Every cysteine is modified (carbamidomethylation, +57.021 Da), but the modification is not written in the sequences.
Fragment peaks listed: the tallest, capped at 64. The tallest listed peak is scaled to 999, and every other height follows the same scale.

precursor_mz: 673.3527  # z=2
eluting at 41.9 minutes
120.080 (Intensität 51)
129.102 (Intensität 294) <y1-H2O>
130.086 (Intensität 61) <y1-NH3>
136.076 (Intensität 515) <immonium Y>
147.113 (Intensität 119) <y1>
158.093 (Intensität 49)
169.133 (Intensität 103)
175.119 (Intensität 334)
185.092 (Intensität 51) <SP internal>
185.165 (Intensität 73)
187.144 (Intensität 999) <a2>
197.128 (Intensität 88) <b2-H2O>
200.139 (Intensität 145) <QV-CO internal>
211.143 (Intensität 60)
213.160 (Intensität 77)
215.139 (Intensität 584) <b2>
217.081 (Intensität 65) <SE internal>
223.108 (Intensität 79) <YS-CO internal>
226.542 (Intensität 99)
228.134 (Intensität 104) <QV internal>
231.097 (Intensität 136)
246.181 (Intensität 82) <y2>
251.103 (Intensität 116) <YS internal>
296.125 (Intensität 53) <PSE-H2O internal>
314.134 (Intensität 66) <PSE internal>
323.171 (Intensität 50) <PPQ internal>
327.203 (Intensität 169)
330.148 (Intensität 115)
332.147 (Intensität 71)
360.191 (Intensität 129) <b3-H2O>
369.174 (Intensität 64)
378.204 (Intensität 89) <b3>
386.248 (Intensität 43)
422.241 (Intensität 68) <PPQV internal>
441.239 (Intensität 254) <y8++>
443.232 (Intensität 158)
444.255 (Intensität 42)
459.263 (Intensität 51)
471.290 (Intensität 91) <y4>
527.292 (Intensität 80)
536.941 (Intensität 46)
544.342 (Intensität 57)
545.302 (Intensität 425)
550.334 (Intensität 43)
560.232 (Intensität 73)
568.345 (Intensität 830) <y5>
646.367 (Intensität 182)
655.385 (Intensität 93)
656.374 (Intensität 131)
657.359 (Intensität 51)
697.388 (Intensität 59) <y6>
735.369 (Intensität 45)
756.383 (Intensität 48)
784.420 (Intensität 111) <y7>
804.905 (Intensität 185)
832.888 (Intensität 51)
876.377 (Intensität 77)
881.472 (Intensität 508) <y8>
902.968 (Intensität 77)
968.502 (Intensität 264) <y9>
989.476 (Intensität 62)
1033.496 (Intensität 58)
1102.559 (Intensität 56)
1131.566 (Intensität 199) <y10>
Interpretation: TLYSPSEPPQVK 0.99
Mods: none
Theoretical neutral mass: 1344.6925 Da
Precursor error: -1.3 ppm
Matched intensity: 63%
Backbone bonds with an ion: 9 of 11
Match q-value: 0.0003
Protein match: DNA polymerase III PolC-type (polC, H9UEM6)
Protein positions: 200-211
Protein's organism: Fervidobacterium pennivorans
Precursor neutral mass: 1344.691 Da
Residues whose order the peaks leave open: T1-L2, P9-Q10

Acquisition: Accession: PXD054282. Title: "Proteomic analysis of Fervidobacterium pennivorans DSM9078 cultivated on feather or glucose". Sample organism: Fervidobacterium pennivorans DSM 9078. Recorded for this sample: strain: DSM 9078; genome: CP003260. The proteins underwent trypsin digestion. Mass spectrometer used: Orbitrap Exploris 480.